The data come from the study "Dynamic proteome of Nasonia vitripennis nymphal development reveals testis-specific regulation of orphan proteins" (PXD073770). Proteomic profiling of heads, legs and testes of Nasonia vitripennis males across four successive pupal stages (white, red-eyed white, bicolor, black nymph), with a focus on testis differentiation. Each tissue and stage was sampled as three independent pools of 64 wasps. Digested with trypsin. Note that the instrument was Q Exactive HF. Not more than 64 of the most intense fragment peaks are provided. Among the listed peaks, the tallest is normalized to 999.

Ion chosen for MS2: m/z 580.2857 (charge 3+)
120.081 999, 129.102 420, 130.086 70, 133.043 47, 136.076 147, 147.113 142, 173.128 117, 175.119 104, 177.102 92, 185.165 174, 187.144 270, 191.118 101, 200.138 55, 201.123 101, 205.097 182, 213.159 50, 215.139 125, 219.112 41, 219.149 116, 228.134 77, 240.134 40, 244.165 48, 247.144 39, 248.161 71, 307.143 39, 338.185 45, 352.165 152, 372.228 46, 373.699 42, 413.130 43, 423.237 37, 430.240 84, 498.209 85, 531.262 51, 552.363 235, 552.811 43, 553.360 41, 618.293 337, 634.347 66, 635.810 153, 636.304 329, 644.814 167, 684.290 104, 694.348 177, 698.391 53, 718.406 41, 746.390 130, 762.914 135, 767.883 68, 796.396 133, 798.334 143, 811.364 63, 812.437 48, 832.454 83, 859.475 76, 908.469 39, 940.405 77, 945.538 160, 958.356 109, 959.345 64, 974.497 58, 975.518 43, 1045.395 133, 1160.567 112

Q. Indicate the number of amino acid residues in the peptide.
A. 15 amino acid residues.

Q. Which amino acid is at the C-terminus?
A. Arginine, R.

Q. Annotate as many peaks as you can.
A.
y1 +R 175.119
y4 +QNN 531.262
y5 +S 618.293
y6 +K 746.390
y6(2+) 373.699
y7 +L 859.475
y7(2+) 430.240
y8 +D 974.497
y10 +GE 1160.567
y11(2+) +Q 644.814
y12(2+) +V 694.348
y13(2+) +F 767.883
y14(2+) +G 796.396
b2 +FG 205.097
b3 +F 352.165
y11-H2O(2+) 635.810
a2 177.102
internal-VQ-CO 200.138
internal-FV-CO 219.149
internal-VQ 228.134
internal-FV 247.144
imm F 120.081

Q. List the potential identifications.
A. FGFVQGEDLKSQNNR (prob. 90%)
Likely co-fragmented peptide: LSC(+57.02)NWC(+57.02)YR [z=2] - b2 201.123, y2 338.185, y3 498.209, y4 684.290, y5 798.334, y7 1045.395